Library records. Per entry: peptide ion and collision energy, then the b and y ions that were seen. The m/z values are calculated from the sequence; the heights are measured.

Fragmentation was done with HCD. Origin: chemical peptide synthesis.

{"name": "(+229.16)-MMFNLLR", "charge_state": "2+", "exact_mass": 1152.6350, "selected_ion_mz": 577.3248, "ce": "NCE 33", "peak_list": [[175.119, 100.0, "y1"], [288.203, 5.0, "y2"], [361.211, 20.0, "b1"], [401.287, 3.0, "y3"], [492.251, 15.0, "b2"], [515.330, 3.0, "y4"], [639.320, 9.0, "b3"], [662.398, 6.0, "y5"], [753.363, 29.0, "b4"], [793.439, 10.0, "y6"], [866.447, 27.0, "b5"], [979.531, 14.0, "b6"]]}

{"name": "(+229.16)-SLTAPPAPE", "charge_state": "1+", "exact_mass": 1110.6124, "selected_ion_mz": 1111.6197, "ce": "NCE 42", "peak_list": [[245.113, 93.0, "y2"], [316.150, 8.0, "y3"], [317.202, 62.0, "b1"], [413.203, 8.0, "y4"], [430.286, 72.0, "b2"], [510.256, 29.0, "y5"], [531.334, 100.0, "b3"], [602.371, 32.0, "b4"], [699.424, 6.0, "b5"]]}

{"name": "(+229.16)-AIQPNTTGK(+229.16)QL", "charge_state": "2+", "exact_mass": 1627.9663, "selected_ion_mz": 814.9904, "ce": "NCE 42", "peak_list": [[301.207, 100.0, "b1"], [414.291, 63.0, "b2"], [542.350, 45.0, "b3"], [617.418, 6.0, "y3"], [674.440, 14.0, "y4"], [685.414, 3.0, "b9++"], [749.443, 1.0, "b10++"], [753.446, 4.0, "b5"], [775.488, 8.0, "y5"], [854.493, 2.0, "b6"], [876.535, 6.0, "y6"], [955.541, 2.0, "b7"], [990.578, 4.0, "y7"], [1012.562, 1.0, "b8"], [1087.631, 21.0, "y8"], [1215.689, 3.0, "y9"], [1328.774, 1.0, "y10"]]}

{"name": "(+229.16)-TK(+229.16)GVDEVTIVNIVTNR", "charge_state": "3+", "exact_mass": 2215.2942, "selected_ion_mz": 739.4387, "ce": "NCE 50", "peak_list": [[175.119, 39.0, "y1"], [289.162, 8.0, "y2"], [331.218, 14.0, "b1"], [344.742, 4.0, "b2++"], [373.252, 9.0, "b3++"], [390.210, 10.0, "y3"], [422.786, 10.0, "b4++"], [480.300, 100.0, "b5++"], [489.278, 10.0, "y4"], [544.821, 62.0, "b6++"], [594.355, 22.0, "b7++"], [602.362, 6.0, "y5"], [644.879, 15.0, "b8++"], [688.476, 5.0, "b2"], [701.421, 1.0, "b9++"], [716.405, 9.0, "y6"], [745.497, 5.0, "b3"], [815.473, 9.0, "y7"], [844.566, 2.0, "b4"], [928.557, 3.0, "y8"], [959.593, 17.0, "b5"], [1029.605, 5.0, "y9"], [1088.635, 9.0, "b6"], [1128.674, 2.0, "y10"], [1187.704, 2.0, "b7"], [1257.716, 3.0, "y11"], [1288.751, 2.0, "b8"]]}

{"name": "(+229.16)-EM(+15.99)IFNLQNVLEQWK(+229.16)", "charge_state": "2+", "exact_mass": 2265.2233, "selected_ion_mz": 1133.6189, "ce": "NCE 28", "peak_list": [[359.213, 40.0, "b1"], [376.276, 100.0, "y1"], [506.248, 27.7, "b2"], [562.355, 70.8, "y2"], [619.332, 38.5, "b3"], [690.414, 76.9, "y3"], [766.401, 33.8, "b4"], [819.456, 44.6, "y4"], [880.444, 26.1, "b5"], [932.540, 41.5, "y5"], [993.528, 24.6, "b6"], [1031.609, 13.8, "y6"], [1121.586, 21.5, "b7"], [1145.652, 29.2, "y7"], [1235.629, 10.8, "b8"], [1273.710, 18.5, "y8"], [1334.698, 12.3, "b9"], [1447.782, 7.7, "b10"], [1500.837, 9.2, "y10"], [1576.824, 6.2, "b11"], [1647.906, 6.2, "y11"]]}

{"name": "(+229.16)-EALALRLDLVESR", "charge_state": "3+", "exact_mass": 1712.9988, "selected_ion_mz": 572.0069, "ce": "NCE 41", "peak_list": [[175.119, 37.0, "y1"], [262.151, 100.0, "y2"], [359.213, 18.0, "b1"], [391.194, 9.0, "y3"], [430.250, 29.0, "b2"], [442.282, 12.0, "b6++"], [490.262, 12.0, "y4"], [494.283, 2.0, "y8++"], [498.824, 2.0, "b7++"], [543.334, 41.0, "b3"], [550.825, 1.0, "y9++"], [556.337, 87.0, "b8++"], [603.346, 45.0, "y5"], [612.879, 23.0, "b9++"], [614.371, 58.0, "b4"], [642.885, 2.0, "y11++"], [662.414, 15.0, "b10++"], [678.404, 11.0, "y12++"], [718.373, 22.0, "y6"], [726.935, 19.0, "b11++"], [727.455, 32.0, "b5"], [770.451, 6.0, "b12++"], [831.457, 21.0, "y7"], [883.556, 2.0, "b6"], [1111.667, 3.0, "b8"], [1224.751, 2.0, "b9"]]}